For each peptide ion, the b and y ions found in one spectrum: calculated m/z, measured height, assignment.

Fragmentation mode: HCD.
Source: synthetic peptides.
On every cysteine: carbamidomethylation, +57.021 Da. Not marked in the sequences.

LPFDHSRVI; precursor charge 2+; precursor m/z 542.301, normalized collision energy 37
- 485.759/1000 y8++
- 873.458/850 y7
- 611.362/800 y5
- 726.389/660 y6
- 474.303/290 y4
- 970.510/290 y8
- 437.233/230 y7++
- 476.754/150 b8++
- 306.185/140 y5++
- 211.144/130 b2
- 363.698/110 y6++
- 132.102/60 y1
- 387.271/50 y3
- 473.239/30 b4
- 231.170/20 y2

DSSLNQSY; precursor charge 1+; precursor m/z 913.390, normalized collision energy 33
- 290.098/1000 b3
- 517.225/774 b5
- 645.284/774 b6
- 182.081/742 y1
- 403.182/613 b4
- 511.215/516 y4
- 397.172/419 y3
- 203.066/290 b2

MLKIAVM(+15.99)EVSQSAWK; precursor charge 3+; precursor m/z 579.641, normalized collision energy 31
- 706.352/1000 y6
- 934.463/310 y8
- 805.420/280 y7
- 333.192/260 y2
- 656.416/260 b6
- 803.452/240 b7
- 147.113/230 y1
- 491.261/210 y4
- 746.895/210 y13++
- 932.494/200 b8
- 245.132/160 b2
- 402.230/130 b7++
- 557.348/130 b5
- 619.320/120 y5
- 404.229/100 y3
- 466.751/90 b8++
- 541.253/70 y9++
- 486.311/60 b4
- 702.865/50 b13++
- 1081.498/40 y9
- 373.227/30 b3
- 1031.563/30 b9
- 1251.604/30 y11
- 353.680/20 y6++
- 516.285/20 b9++
- 590.787/20 y10++
- 682.848/20 y12++
- 795.905/20 b14++
- 1364.688/10 y12

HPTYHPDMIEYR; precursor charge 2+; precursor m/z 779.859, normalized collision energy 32
- 235.119/1000 b2
- 923.429/690 y7
- 711.349/440 y5
- 338.182/280 y2
- 1324.599/190 y10
- 1223.551/150 y9
- 1060.488/140 y8
- 499.230/110 b4
- 1421.652/100 y11
- 175.119/90 y1
- 530.748/70 y8++
- 826.376/50 y6
- 848.369/50 b7
- 636.289/40 b5
- 662.803/40 y10++
- 580.309/30 y4
- 612.279/30 y9++

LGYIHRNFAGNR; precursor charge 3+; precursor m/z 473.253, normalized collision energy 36
- 652.834/1000 y11++
- 486.250/590 y8++
- 542.792/400 y9++
- 678.332/240 y6
- 624.323/230 y10++
- 175.119/180 y1
- 417.720/130 y7++
- 417.220/110 y4
- 564.289/100 y5
- 346.183/90 y3
- 171.113/80 b2
- 334.176/70 b3
- 289.162/10 y2
- 565.299/10 b10++